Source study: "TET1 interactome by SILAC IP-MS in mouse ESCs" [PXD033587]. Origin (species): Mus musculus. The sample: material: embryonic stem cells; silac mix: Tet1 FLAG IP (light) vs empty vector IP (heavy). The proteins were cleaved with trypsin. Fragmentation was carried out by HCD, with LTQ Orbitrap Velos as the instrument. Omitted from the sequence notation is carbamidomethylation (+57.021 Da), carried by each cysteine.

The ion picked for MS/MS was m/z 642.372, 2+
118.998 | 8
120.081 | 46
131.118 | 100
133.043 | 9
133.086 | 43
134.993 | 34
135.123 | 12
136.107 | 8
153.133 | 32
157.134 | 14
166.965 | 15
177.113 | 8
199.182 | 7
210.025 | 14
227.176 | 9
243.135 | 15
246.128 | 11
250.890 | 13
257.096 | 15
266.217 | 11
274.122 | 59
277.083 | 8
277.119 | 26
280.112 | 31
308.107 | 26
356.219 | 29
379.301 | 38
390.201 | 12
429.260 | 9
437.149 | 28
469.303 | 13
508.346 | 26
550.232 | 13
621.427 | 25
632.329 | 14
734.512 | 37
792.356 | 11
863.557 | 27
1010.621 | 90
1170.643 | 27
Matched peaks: 153.13 -> y1, 266.22 -> y2, 379.30 -> y3, 508.35 -> y4, 621.43 -> y5, 734.51 -> y6, 863.56 -> y7, 1010.62 -> y8, 1170.64 -> y9, 274.12 -> b2, 550.23 -> b4, 135.12 -> y1-H2O, 136.11 -> y1-NH3, 246.13 -> a2, 199.18 -> internal-LL-CO, 227.18 -> internal-LL, 243.14 -> internal-EL, 277.12 -> internal-FE, 280.11 -> internal-CF-CO, 308.11 -> internal-CF, 356.22 -> internal-ELL, 390.20 -> internal-FEL, 437.15 -> internal-CFE, 469.30 -> internal-LLEL, 120.08 -> immonium F, 133.04 -> immonium C(cam)
Possible peptides:
1) ICFELLELLK[+6.0201] [99%]
PTMs: a heavy SILAC label on K10 | Chemical formula: C54[13C]6H100N12O16S | Theoretical neutral mass: 1282.7302 Da | Intensity explained: 69% | Species: Mus musculus | Precursor neutral mass: 1282.729 Da | Residues the ladder does not order: none